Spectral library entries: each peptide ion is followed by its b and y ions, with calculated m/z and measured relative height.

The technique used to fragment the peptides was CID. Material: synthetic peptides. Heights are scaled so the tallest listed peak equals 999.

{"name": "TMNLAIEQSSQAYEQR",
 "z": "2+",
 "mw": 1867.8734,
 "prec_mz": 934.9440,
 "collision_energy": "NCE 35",
 "mass_to_charge": [303.178, 347.138, 432.220, 460.222, 531.260, 548.755, 595.283, 613.276, 644.344, 666.321, 705.336, 761.878, 773.386, 794.379, 818.900, 881.411, 884.420, 901.445, 968.443, 988.477, 1075.509, 1096.502, 1203.567, 1225.544, 1274.604, 1338.628, 1409.666, 1437.668, 1522.750, 1566.710, 1636.792, 1694.769],
 "i": [136, 29, 499, 49, 153, 3, 620, 4, 166, 610, 13, 44, 139, 224, 131, 439, 128, 214, 555, 165, 57, 462, 254, 999, 457, 429, 270, 504, 57, 186, 16, 124],
 "ion": ["y2", "b3", "y3", "b4", "b5", "y9++", "y4", "y10++", "b6", "y5", "y12++", "y13++", "b7", "y6", "y14++", "y7", "y15++", "b8", "y8", "b9", "b10", "y9", "b11", "y10", "b12", "y11", "y12", "b13", "y13", "b14", "y14", "b15"]}

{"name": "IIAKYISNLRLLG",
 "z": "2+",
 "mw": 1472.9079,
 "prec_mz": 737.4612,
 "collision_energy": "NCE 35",
 "mass_to_charge": [227.175, 298.213, 302.207, 343.221, 395.247, 426.307, 443.279, 452.269, 458.309, 571.393, 586.861, 589.371, 624.377, 643.403, 680.919, 685.436, 699.945, 702.455, 772.468, 789.487, 885.552, 903.530, 1016.614, 1048.615, 1172.715, 1176.710, 1247.747, 1285.799, 1360.831],
 "i": [49, 39, 9, 1, 3, 70, 7, 3, 106, 179, 264, 530, 558, 229, 114, 269, 467, 206, 531, 47, 657, 23, 33, 999, 100, 97, 164, 9, 2],
 "ion": ["b2", "b3", "y3", "y6++", "b7++", "b4", "y8++", "b8++", "y4", "y5", "b10++", "b5", "y11++", "b11++", "y12++", "y6", "b12++", "b6", "y7", "b7", "y8", "b8", "b9", "y9", "b10", "y10", "y11", "b11", "y12"]}

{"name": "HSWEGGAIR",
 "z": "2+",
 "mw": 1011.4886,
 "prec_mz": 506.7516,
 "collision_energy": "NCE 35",
 "mass_to_charge": [175.119, 225.098, 237.145, 288.203, 299.124, 301.666, 327.635, 359.240, 363.154, 394.706, 411.178, 416.262, 419.696, 438.222, 473.283, 540.220, 597.242, 602.326, 654.263, 725.300, 788.405, 838.384, 875.437],
 "i": [41, 419, 1, 10, 2, 1, 1, 10, 75, 10, 65, 26, 1, 9, 295, 122, 11, 329, 7, 31, 999, 62, 734],
 "ion": ["y1", "b2", "y5++", "y2", "b5++", "y6++", "b6++", "y3", "b7++", "y7++", "b3", "y4", "b8++", "y8++", "y5", "b4", "b5", "y6", "b6", "b7", "y7", "b8", "y8"]}

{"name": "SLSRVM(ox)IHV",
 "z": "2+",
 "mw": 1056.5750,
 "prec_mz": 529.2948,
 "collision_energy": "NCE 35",
 "mass_to_charge": [201.123, 255.145, 272.166, 288.155, 307.670, 345.684, 368.229, 385.721, 402.226, 429.237, 444.257, 470.755, 485.779, 515.265, 543.325, 614.333, 690.360, 770.434, 803.444, 857.466, 940.503],
 "i": [8, 138, 1, 2, 1, 3, 30, 1, 10, 40, 25, 999, 6, 40, 18, 11, 77, 4, 300, 24, 11],
 "ion": ["b2", "y2", "b5++", "b3", "y5++", "b6++", "y3", "y6++", "b7++", "y7++", "b4", "b8++", "y8++", "y4", "b5", "y5", "b6", "y6", "b7", "y7", "b8"]}

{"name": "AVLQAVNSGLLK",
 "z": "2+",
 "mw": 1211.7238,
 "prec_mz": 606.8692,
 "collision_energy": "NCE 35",
 "mass_to_charge": [171.113, 260.197, 284.197, 316.192, 365.727, 373.281, 401.245, 412.255, 430.302, 465.274, 483.293, 517.334, 521.816, 582.361, 631.377, 696.404, 730.446, 783.436, 801.483, 840.457, 929.541, 953.541, 1042.625, 1066.625],
 "i": [2, 208, 90, 4, 4, 81, 6, 86, 98, 129, 234, 146, 999, 209, 332, 63, 403, 65, 456, 48, 221, 232, 85, 191],
 "ion": ["b2", "y2", "b3", "y6++", "y7++", "y3", "y8++", "b4", "y4", "y9++", "b5", "y5", "y10++", "b6", "y6", "b7", "y7", "b8", "y8", "b9", "y9", "b10", "y10", "b11"]}

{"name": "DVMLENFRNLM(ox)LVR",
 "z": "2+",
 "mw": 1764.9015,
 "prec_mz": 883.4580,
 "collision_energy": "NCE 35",
 "mass_to_charge": [274.187, 346.143, 387.271, 459.227, 459.271, 503.245, 534.307, 560.266, 588.270, 589.827, 616.808, 647.391, 654.348, 690.326, 702.313, 710.890, 746.868, 761.434, 796.402, 825.945, 849.381, 917.535, 1005.482, 1064.603, 1119.525, 1178.646, 1232.609, 1307.689, 1379.645, 1420.773, 1492.729, 1551.813, 1591.797],
 "i": [11, 49, 27, 18, 18, 64, 34, 288, 16, 115, 38, 760, 28, 45, 58, 105, 107, 154, 90, 999, 169, 49, 75, 25, 52, 16, 63, 34, 31, 2, 24, 2, 86],
 "ion": ["y2", "b3", "y3", "b4", "y7++", "b8++", "y4", "b9++", "b5", "y9++", "b10++", "y5", "y10++", "b11++", "b6", "y11++", "b12++", "y6", "b13++", "y13++", "b7", "y7", "b8", "y8", "b9", "y9", "b10", "y10", "b11", "y11", "b12", "y12", "b13"]}